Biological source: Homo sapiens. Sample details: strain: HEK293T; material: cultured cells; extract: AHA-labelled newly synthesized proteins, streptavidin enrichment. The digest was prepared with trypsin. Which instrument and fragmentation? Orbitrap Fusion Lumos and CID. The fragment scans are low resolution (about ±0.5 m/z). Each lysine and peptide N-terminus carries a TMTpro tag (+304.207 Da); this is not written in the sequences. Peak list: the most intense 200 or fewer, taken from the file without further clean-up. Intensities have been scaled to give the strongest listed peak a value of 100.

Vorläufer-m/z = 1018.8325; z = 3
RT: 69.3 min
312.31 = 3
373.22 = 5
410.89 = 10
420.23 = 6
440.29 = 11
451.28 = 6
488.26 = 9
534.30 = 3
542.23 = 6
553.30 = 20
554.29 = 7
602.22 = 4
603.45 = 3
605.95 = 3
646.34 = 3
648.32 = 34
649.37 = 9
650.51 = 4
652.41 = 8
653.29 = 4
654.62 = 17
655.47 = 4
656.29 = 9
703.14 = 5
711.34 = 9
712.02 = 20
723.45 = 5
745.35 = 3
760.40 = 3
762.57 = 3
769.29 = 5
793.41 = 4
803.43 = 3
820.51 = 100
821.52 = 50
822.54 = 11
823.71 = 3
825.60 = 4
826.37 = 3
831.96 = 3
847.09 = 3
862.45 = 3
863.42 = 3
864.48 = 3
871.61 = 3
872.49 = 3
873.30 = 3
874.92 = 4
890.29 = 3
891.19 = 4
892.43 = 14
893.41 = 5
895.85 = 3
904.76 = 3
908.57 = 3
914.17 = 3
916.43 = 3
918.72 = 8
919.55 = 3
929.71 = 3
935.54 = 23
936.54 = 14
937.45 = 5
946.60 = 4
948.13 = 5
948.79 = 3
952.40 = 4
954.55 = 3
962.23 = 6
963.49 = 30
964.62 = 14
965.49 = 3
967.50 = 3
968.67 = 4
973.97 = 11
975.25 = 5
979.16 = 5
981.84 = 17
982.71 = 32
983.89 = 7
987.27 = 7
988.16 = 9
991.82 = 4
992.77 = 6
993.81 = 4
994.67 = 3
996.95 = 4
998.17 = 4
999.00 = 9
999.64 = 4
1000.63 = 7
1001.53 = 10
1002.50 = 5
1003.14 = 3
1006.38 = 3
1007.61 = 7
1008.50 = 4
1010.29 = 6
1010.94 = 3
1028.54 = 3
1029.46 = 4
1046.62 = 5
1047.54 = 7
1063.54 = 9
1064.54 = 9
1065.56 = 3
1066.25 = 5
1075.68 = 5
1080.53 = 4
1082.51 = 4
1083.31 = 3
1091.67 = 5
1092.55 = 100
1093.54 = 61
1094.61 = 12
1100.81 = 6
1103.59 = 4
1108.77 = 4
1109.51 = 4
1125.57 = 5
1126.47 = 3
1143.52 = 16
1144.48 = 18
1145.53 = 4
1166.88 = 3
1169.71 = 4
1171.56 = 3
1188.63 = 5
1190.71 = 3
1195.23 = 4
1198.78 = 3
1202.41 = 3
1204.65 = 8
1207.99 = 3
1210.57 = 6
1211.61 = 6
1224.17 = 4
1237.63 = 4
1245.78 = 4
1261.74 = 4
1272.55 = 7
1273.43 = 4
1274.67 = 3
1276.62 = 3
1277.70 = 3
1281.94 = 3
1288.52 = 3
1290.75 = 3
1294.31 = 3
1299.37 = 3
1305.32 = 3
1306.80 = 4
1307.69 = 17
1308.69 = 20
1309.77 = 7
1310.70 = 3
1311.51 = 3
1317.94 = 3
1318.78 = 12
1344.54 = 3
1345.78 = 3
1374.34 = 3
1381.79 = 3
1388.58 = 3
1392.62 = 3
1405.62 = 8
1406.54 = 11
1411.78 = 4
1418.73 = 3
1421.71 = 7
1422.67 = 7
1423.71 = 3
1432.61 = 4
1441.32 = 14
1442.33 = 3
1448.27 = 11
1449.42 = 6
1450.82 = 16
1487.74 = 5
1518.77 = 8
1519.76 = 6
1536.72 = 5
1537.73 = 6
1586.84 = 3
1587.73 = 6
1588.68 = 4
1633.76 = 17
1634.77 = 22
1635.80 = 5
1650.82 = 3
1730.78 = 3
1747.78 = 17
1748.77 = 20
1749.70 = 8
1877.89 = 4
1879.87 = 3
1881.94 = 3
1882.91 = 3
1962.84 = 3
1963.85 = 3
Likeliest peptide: DGGNPFAEPSELDNPFQDPAVIQHR, probability 0.99
Elemental formula: C128[13C]7H201N35[15N]2O44 | Cleavages seen: 20 of 24 | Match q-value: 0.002 | Precursor neutral mass: 3053.476 Da | Stretches of unproven order: P9-S10, Q23-R25
Interpreted peaks: 410.89 (y7++), 420.23 (b1+), 440.29 (y3+), 534.30 (b3+), 553.30 (y4+), 554.29 (y4+ isotope), 648.32 (b4+), 649.37 (b4+ isotope), 652.41 (y5+), 653.29 (y5+ isotope), 654.62 (y11++), 711.34 (y12++), 723.45 (y6+), 745.35 (b5+), 820.51 (y7+), 821.52 (y7+ isotope), 892.43 (b6+), 893.41 (b6+ isotope), 935.54 (y8+), 936.54 (y8+ isotope), 963.49 (b7+), 964.62 (b7+ isotope), 981.84 (y17++), 1063.54 (y9+), 1092.55 (b8+), 1093.54 (b8+ isotope), 1171.56 (b9-H2O+), 1210.57 (y10+), 1211.61 (y10+ isotope), 1276.62 (b10+), 1277.70 (b10+ isotope), 1307.69 (y11+), 1405.62 (b11+), 1421.71 (y12+), 1422.67 (y12+ isotope), 1518.77 (b12+), 1536.72 (y13+), 1537.73 (y13+ isotope), 1633.76 (b13+), 1747.78 (b14+), 1748.77 (b14+ isotope)